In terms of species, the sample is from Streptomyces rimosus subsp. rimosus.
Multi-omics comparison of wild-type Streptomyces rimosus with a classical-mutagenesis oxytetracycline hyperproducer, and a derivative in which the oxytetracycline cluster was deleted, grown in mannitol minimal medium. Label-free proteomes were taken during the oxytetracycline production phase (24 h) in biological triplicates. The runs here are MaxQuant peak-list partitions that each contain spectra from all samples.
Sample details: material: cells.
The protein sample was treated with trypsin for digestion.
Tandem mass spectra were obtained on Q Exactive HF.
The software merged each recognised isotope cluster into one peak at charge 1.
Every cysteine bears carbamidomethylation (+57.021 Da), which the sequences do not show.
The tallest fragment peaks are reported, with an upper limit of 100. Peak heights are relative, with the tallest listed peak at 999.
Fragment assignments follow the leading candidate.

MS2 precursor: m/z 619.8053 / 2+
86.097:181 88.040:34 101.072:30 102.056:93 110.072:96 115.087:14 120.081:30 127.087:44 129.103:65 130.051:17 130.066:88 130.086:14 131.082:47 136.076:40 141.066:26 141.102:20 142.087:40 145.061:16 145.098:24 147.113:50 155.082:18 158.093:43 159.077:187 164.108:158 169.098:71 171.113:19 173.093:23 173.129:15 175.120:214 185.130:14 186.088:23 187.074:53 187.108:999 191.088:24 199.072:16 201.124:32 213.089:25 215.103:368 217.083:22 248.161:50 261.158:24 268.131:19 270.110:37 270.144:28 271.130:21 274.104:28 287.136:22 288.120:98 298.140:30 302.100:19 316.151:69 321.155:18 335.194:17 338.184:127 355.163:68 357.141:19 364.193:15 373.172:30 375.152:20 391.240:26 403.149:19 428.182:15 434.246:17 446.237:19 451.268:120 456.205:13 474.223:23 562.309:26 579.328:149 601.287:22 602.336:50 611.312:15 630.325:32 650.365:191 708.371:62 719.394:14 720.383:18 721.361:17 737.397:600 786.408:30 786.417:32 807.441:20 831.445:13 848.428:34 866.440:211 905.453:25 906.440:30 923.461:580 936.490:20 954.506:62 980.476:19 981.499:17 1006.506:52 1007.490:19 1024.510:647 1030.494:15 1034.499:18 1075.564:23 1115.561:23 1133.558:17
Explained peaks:
175.120  y1 +R
338.184  y2 +Y
451.268  y3 +L
579.328  y4 +Q
650.365  y5 +A
737.397  y6 +S
866.440  y7 +E
923.461  y8 +G
1024.510  y9 +T
215.103  b2 +DV
316.151  b3 +T
373.172  b4 +G
158.093  y1-NH3
321.155  y2-NH3
434.246  y3-NH3
848.428  y7-H2O
905.453  y8-H2O
906.440  y8-NH3
1006.506  y9-H2O
1007.490  y9-NH3
298.140  b3-H2O
355.163  b4-H2O
88.040  a1
187.108  a2
131.082  internal TG-CO
141.066  internal TG-H2O
159.077  internal TG
173.129  internal VT-CO
187.074  internal GE
199.072  internal ES-H2O
201.124  internal VT
217.083  internal ES
270.110  internal TGE-H2O
274.104  internal GES
287.136  internal SAQ
288.120  internal TGE
375.152  internal TGES
86.097  imm(L/I)
101.072  imm(Q)
102.056  imm(E)
136.076  imm(Y)
Shortlist:
#1 DVTGESAQLYR, near certain, 99%
Modified residues: none
Error: +1.7 ppm
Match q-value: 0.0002
Species: Streptomyces rimosus
Neutral mass: 1237.596 Da